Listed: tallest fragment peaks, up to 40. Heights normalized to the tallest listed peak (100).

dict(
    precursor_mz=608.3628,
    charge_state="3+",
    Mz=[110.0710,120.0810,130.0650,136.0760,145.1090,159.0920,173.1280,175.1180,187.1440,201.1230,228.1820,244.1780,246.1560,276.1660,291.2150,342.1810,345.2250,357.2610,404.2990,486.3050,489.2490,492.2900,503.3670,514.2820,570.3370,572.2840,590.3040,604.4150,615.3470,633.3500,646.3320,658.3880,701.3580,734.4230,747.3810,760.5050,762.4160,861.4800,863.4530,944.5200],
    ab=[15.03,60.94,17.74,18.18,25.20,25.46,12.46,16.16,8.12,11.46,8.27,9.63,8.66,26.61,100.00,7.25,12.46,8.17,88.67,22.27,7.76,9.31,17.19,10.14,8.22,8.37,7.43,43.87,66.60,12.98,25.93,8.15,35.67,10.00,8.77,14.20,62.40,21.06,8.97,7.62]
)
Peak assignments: 291.22 -> y1, 404.30 -> y2, 503.37 -> y3, 604.42 -> y4, 760.51 -> y6, 244.18 -> b1, 357.26 -> b2, 486.31 -> b3, 615.35 -> b4, 762.42 -> b5, 861.48 -> b6, 944.52 -> b7-H2O, 734.42 -> a5, 173.13 -> internal VT-CO, 201.12 -> internal VT, 120.08 -> Imm-F, 145.11 -> intact tag
Possible sequences:
  (+144.10)-VLEEFVTTGVTVIK(+144.10) [99%]
Theoretical neutral mass: 1822.0695 Da | Taxon: Mus musculus | Order not shown by the fragments: G9-V10

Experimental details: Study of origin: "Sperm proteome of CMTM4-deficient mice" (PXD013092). The sample derives from Mus musculus. Sample conditions: material: sperm; itraq mix: Cmtm4 knockout and wild type. Digestion was done with trypsin. Spectra from Q Exactive.